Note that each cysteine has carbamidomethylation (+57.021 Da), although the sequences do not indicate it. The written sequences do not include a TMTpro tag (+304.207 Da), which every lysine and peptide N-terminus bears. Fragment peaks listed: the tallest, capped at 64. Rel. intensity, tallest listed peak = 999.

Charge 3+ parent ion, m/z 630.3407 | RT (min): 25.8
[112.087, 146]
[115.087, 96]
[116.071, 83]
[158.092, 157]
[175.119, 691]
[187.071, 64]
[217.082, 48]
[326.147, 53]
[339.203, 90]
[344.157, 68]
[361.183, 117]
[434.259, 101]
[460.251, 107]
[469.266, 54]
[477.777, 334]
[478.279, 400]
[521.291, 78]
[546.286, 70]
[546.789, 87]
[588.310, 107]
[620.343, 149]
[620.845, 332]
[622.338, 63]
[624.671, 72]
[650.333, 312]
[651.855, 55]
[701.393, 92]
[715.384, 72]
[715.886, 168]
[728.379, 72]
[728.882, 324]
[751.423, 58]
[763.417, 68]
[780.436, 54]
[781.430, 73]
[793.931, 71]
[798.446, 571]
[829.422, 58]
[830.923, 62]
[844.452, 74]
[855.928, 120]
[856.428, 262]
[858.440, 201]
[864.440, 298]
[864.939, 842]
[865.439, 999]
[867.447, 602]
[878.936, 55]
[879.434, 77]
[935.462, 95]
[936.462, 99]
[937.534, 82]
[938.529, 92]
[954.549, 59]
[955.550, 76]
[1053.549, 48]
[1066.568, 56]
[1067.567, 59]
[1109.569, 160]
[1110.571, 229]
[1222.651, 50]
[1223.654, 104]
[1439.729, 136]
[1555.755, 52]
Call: ESELGDRPLQVGER
Certainty: near certain, 99%
Modified residues: only the fixed ones
Calculated mass: 1887.9975 Da
Matched intensity: 43%
From protein: Structural maintenance of chromosomes flexible hinge domain-containing protein 1 (SMCHD1, A6NHR9)
Residues: 37-50
Species: Homo sapiens
Observed mass: 1888.000 Da
Interpreted peaks:
* 112.087 = R-NH3 immonium
* 158.092 = y1-NH3
* 175.119 = y1
* 339.203 = int(PLQ)
* 344.157 = y3-NH3
* 361.183 = y3
* 434.259 = b1
* 460.251 = y4
* 469.266 = y8-NH3++
* 477.777 = y8++
* 478.279 = y8++ 13C
* 521.291 = b2
* 546.286 = b7++
* 546.789 = b7++ 13C
* 588.310 = y5
* 620.343 = y11++
* 622.338 = a3
* 650.333 = b3
* 701.393 = y6
* 715.384 = b10++
* 728.379 = y13++
* 763.417 = b4
* 780.436 = y7-H2O
* 798.446 = y7
* 935.462 = b6
* 936.462 = b6 13C
* 954.549 = y8
* 1109.569 = y10-NH3
* 1222.651 = y11-NH3

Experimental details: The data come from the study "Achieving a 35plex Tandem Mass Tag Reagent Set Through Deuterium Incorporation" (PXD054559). Material from Homo sapiens was analysed. Experimental condition: material: cells. The digest was prepared with trypsin. Fragmentation | HCD.